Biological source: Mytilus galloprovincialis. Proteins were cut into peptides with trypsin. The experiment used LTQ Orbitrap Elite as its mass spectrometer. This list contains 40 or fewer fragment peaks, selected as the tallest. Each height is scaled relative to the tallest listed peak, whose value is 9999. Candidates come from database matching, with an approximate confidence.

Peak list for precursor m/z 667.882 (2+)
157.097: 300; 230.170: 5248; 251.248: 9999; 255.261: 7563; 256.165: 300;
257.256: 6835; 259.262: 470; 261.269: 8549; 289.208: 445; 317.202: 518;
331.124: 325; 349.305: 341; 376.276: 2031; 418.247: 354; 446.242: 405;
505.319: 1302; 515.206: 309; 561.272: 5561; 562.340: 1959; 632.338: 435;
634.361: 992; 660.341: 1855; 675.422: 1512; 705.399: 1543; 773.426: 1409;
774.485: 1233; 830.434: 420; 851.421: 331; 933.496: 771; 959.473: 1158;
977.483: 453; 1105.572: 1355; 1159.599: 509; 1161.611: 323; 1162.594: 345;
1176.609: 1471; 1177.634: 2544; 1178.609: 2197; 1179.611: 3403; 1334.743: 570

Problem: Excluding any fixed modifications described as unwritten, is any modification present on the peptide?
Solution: Yes: a TMT 6/10/11-plex tag on the N-terminus and a TMT 6/10/11-plex tag on K8.

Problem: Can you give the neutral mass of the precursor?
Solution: 1333.749 Da, obtained as 2 × (m/z − 1.00728).

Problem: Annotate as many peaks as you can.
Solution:
mz,ion
561.272,b3
230.170,cleaved tag
376.276,y1
562.340,y3
660.341,b4
675.422,y4
773.426,b5
505.319,y2
774.485,y5
317.202,b1
289.208,a1
830.434,b6
446.242,b2
418.247,a2

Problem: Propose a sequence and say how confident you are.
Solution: [+229.1629]-SEDVLGEK[+229.1629]
Estimated probability: 0.99

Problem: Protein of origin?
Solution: MICOS complex subunit MIC10 (MGAL_10B090154, A0A8B6F700), residues 25 to 32; it is shared, with other genes numbering 1.

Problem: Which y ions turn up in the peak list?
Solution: y1, y2, y3, y4 and y5.